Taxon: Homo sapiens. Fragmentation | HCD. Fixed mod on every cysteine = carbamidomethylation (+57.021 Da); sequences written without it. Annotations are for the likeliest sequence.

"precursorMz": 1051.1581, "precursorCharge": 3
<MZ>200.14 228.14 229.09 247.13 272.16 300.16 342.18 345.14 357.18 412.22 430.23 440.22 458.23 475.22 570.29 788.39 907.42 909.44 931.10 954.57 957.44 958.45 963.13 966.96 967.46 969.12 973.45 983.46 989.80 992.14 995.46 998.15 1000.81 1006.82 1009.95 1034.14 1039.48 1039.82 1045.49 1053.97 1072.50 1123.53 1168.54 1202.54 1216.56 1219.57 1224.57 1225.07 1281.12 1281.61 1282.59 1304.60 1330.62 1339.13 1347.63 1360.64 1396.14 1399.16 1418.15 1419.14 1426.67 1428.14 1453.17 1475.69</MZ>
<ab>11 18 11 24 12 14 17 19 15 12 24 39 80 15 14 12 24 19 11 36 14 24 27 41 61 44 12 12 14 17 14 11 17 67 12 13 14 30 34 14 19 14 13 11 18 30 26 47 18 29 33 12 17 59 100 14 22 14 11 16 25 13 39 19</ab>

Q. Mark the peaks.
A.
y(2) +LD	247.13
y(4) +NN	475.22
y(8)	907.42
y(11) +PNT	1219.57
y(24)^2	1347.63
y(26)^2 +GT	1426.67
b(3) +ADI	300.16
b(4) +G	357.18
b(5) +T	458.23
b(11)	1168.54
b(12) +I	1281.61
b(14) +GH	1475.69
b(17)^2 +VGW	909.44
b(18)^2 +D	966.96
b(20)^2 +PN	1072.50
b(23)^2 +TGF	1225.07
b(24)^2 +D	1282.59
b(25)^2 +L	1339.13
b(26)^2 +N	1396.14
b(27)^2 +N	1453.17
y(5)-18	570.29
y(11)-17	1202.54
y(18)-18^2	983.46
y(26)-17^2	1418.15
b(5)-18	440.22
b(18)-17^2	958.45
b(23)-17^2	1216.56
b(25)-17^2	1330.62
a(3)	272.16
a(5)	430.23
prec-17^3	1045.49
int(LN-28)	200.14
int(LN)	228.14
int(NN)	229.09
int(LNN)	342.18
b(18)^2 M+1	967.46

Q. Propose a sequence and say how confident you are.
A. ADIGTPSNFQHIGHVGWDPNTGFDLNNLD, very strong

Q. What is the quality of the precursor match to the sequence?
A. Computed m/z 1051.1550, giving +3.0 ppm error.